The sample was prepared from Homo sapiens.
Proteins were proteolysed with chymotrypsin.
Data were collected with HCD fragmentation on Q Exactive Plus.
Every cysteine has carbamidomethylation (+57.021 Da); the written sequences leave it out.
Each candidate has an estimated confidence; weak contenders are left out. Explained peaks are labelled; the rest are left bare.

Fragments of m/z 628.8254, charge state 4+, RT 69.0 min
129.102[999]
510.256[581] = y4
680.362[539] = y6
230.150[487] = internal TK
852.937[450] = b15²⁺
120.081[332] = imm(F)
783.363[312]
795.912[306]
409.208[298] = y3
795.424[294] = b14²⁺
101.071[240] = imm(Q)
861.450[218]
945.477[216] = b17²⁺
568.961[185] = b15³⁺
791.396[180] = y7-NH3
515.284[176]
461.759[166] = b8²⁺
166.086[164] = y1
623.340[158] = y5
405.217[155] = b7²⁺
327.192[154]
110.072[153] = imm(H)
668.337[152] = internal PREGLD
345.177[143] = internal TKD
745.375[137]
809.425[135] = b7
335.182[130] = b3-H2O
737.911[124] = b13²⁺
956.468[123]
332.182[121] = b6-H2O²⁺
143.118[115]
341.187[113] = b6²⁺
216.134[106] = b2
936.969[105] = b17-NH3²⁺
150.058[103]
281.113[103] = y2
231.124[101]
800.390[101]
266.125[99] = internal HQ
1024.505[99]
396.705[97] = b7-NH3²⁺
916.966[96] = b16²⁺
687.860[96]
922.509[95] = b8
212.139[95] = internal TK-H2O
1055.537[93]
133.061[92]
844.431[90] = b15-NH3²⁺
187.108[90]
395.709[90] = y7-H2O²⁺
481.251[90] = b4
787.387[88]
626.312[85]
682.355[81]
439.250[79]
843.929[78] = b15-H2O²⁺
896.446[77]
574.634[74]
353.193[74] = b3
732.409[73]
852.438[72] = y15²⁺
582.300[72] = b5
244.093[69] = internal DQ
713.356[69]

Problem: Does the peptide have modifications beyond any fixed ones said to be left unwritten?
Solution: None.

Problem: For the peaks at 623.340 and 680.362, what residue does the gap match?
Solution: The gap is 57.022, which matches glycine (G), residue mass 57.021.

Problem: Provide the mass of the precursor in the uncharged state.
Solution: 2511.272 Da [(m/z − 1.00728) × 4].

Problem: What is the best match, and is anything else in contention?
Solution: SKHQTVQLPREGLDDQGLTKDF - near certain

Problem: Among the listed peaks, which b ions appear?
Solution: b2, b3, b4, b5, b6, b7, b8, b13, b14, b15, b16 and b17.

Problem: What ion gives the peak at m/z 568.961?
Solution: The ion observed at m/z 568.961 is b15³⁺. It represents the first 15 residues (SKHQTVQLPREGLDD), charge 3+.